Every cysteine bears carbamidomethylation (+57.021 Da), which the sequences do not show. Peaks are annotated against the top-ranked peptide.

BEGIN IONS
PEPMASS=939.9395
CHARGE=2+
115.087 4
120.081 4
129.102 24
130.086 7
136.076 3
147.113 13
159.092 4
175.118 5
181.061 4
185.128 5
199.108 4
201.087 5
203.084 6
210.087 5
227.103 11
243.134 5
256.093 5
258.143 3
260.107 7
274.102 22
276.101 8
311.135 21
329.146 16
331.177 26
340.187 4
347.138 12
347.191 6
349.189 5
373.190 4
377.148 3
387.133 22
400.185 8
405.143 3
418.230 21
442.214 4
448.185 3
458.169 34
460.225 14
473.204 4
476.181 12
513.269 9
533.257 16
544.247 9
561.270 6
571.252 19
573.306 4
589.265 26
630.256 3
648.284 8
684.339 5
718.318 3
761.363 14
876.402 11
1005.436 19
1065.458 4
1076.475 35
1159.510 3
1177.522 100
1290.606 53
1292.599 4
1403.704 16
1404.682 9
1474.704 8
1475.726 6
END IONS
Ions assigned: {"129.102": "y1-H2O", "130.086": "y1-NH3", "147.113": "y1", "185.128": "internal AL", "201.087": "internal AE", "203.084": "internal MA", "256.093": "b3-H2O", "258.143": "y2-H2O", "260.107": "internal GMA", "274.102": "b3", "276.101": "internal SGM", "347.138": "internal SGMA", "347.191": "y3", "373.190": "internal GMAL", "377.148": "a4", "387.133": "b4-H2O", "405.143": "b4", "418.230": "y4", "448.185": "a5", "458.169": "b5-H2O", "476.181": "b5", "533.257": "y5", "561.270": "a6", "571.252": "b6-H2O", "589.265": "b6", "648.284": "y6", "684.339": "b7-H2O", "761.363": "y7", "876.402": "y8", "1005.436": "y9", "1076.475": "y10", "1159.510": "y11-H2O", "1177.522": "y11", "1290.606": "y12"}
Proposed sequence: ESGMALITAEDLDDAAEK 0.99
Modifications: none
Molecular formula: C77H127N19O33S
Matched intensity: 70%
Cleavages seen: 14 of 17
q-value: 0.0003
Residues the ladder does not order: E1-G3, A16-E17

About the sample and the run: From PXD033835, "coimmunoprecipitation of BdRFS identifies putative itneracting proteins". This one is from Brachypodium distachyon. Co-IP eluates run briefly on 12.5% SDS-PAGE, excised as single band, reduced, alkylated, in-gel trypsin digested; nanoLC on C18 PepMap 25 cm, 30 min gradient; Q Exactive HF-X top-15 DDA with HCD. Conditions of this sample: material: leaf; health: healthy; extract: co-immunoprecipitation eluate, in-gel trypsin digest. Enzyme used for proteolysis: trypsin. Fragment m/z values are singly charged equivalents where a charge could be assigned, and as recorded otherwise.